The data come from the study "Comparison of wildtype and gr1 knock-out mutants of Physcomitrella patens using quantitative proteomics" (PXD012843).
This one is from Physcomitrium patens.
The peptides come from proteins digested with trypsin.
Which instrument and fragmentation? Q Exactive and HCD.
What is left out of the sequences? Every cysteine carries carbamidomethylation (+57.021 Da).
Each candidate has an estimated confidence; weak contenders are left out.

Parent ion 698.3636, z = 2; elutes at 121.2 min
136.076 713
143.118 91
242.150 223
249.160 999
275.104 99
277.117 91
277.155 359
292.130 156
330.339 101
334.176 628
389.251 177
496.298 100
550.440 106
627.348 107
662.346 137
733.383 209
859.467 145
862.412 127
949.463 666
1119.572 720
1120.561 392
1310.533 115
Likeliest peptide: YIGLSEASADTIR [high]; else YLGLSEASASEIR [very low]
Another sequence also explains some of the peaks.
Modifications: none
Monoisotopic mass: 1394.7042 Da
Source protein: NADP-dependent oxidoreductase domain-containing protein (LOC112283815, A9TSS9)
Residues: 159-171
Neutral mass: 1394.713 Da
Annotation under the best match: {"imm. Y": 136.076, "a2": 249.160, "b2": 277.155, "b3": 334.176, "y3": 389.251, "y6": 662.346, "y7": 733.383, "y9": 949.463, "y11": 1119.572}